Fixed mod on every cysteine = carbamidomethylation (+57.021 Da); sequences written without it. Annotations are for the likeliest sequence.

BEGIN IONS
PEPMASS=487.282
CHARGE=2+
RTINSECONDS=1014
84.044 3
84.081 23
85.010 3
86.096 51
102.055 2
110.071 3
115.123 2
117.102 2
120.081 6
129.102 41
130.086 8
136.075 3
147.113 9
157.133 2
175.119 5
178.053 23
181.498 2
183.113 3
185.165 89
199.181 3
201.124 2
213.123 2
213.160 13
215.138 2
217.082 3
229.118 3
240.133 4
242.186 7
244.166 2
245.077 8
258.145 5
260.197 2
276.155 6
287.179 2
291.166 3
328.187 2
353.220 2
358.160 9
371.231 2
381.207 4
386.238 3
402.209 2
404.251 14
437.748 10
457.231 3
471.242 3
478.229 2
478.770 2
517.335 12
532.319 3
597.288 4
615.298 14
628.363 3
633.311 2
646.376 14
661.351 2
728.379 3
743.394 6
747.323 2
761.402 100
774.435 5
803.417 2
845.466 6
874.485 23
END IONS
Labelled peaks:
immonium E-H2O 84.044
immonium K-NH3 84.081
immonium L/I 86.096
immonium E 102.055
y1-H2O+ 129.102
y1-NH3+ 130.086
y1+ 147.113
a2+ 185.165
int. ID-CO 201.124
b2+ 213.160
int. DE-CO 217.082
int. ID 229.118
int. LK 242.186
int. DE 245.077
y2-H2O+ 258.145
y2+ 276.155
b3+ 328.187
int. ELK-H2O 353.220
int. IDE 358.160
int. ELK 371.231
y6++ 381.207
y3-H2O+ 386.238
y3+ 404.251
y7++ 437.748
b4+ 457.231
int. IDEL 471.242
precursor-NH3++ 478.770
y4+ 517.335
y5-H2O+ 628.363
y5+ 646.376
y6-H2O+ 743.394
y6+ 761.402
y7+ 874.485
Interpretation: VIDELKEK
Confidence in the match: 99%
Mods: none | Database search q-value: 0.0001 | Measured neutral mass: 972.549 Da

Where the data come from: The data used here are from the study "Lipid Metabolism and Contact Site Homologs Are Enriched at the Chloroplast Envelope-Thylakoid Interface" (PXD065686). organism=Lathyrus oleraceus. Conditions of this sample: material: chloroplast membrane fraction; extract: sucrose gradient membrane fraction, in-gel tryptic digest. The proteins underwent trypsin digestion. Note that the instrument was Orbitrap Eclipse.